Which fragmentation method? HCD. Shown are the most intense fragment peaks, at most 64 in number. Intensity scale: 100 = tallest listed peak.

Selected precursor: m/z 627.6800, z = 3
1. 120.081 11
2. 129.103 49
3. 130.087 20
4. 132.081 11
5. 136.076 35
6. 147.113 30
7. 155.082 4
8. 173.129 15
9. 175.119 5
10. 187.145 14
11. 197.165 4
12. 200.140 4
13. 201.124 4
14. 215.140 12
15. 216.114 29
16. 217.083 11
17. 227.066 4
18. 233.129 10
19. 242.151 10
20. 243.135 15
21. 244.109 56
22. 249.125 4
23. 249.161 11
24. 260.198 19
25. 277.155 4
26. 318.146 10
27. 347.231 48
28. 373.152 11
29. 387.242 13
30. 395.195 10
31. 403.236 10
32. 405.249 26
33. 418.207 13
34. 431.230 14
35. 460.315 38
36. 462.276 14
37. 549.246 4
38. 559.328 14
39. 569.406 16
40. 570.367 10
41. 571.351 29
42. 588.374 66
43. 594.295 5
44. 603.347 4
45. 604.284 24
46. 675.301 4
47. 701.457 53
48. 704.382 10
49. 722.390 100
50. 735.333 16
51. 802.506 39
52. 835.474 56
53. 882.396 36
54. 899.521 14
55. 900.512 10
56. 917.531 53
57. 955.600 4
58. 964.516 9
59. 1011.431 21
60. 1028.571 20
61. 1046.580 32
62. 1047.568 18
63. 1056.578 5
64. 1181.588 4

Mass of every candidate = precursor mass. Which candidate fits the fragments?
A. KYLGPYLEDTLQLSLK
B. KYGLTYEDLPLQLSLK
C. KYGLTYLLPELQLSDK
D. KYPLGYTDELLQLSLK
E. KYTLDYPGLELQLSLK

Result: A, KYLGPYLEDTLQLSLK. The number of matched b and y ions is 15 for A, 7 for B, 2 for C, 8 for D and 6 for E.

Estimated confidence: 90%
Labelled peaks: 147.113 y1+, 260.198 y2+, 347.231 y3+, 460.315 y4+, 588.374 y5+, 701.457 y6+, 802.506 y7+, 917.531 y8+, 1046.580 y9+, 405.249 b3+, 462.276 b4+, 559.328 b5+, 722.390 b6+, 835.474 b7+, 964.516 b8+, 129.103 y1-H2O+, 130.087 y1-NH3+, 570.367 y5-H2O+, 571.351 y5-NH3+, 899.521 y8-H2O+, 900.512 y8-NH3+, 1028.571 y9-H2O+, 387.242 b3-H2O+, 704.382 b6-H2O+, 155.082 int. GP, 173.129 int. LS-CO, 187.145 int. TL-CO, 201.124 int. LS, 215.140 int. TL, 217.083 int. DT, 242.151 int. LQ, 243.135 int. LE, 249.161 int. YL-CO, 277.155 int. YL, 318.146 int. GPY, 431.230 int. YLGP, 136.076 imm Y